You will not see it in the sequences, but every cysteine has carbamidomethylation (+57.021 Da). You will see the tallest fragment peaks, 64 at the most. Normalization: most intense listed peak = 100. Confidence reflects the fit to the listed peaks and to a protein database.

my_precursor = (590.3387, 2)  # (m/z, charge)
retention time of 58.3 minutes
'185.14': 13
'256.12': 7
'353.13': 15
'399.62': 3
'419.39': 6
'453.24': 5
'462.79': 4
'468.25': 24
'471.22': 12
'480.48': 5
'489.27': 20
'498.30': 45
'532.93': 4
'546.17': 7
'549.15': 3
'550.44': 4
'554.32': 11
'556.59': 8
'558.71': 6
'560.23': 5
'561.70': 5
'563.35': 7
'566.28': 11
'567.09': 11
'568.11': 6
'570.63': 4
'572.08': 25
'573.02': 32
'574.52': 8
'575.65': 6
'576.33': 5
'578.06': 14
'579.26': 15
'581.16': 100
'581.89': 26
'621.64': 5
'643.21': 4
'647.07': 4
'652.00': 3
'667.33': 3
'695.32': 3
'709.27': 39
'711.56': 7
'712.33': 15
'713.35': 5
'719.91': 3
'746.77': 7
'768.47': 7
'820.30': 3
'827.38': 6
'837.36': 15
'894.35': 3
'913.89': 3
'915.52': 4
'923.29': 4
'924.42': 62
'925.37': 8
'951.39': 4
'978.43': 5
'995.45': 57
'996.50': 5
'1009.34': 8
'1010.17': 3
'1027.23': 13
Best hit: ALASQLQDSLK(+6)
Confidence in the match: 99%
Modified residues: a heavy SILAC label on K11
Calculated monoisotopic mass: 1178.6602 Da
Matched intensity: 62%
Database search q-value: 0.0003
Species: Mus musculus
Neutral mass: 1178.663 Da
Order not shown by the fragments: A1-L2, L6-Q7, S9-K11
Marked peaks: 353.13 [y3]; 468.25 [y4]; 709.27 [y6]; 837.36 [y7]; 924.42 [y8]; 462.79 [y8++]; 995.45 [y9]; 498.30 [y9++]; 185.14 [b2]; 256.12 [b3]; 471.22 [b5]; 712.33 [b7]; 827.38 [b8]; 579.26 [y5-NH3]; 820.30 [y7-NH3]; 978.43 [y9-NH3]; 489.27 [y9-H2O++]; 453.24 [b5-H2O]; 566.28 [b6-H2O]; 695.32 [b7-NH3]; 581.16 [parent-H2O++]; 713.35 [b7 isotope]; 925.37 [y8 isotope]; 996.50 [y9 isotope]

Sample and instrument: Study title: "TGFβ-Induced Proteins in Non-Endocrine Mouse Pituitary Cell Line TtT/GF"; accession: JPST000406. organism=Mus musculus. Experimental condition: strain: TtT/GF; material: cultured cells; silac mix: vehicle (light) and TGFβ (heavy); fraction: fraction 12. Digestion of the proteins employed trypsin. Acquisition instrument: LTQ Orbitrap. Fragment masses are of low resolution, good to about 0.5 m/z.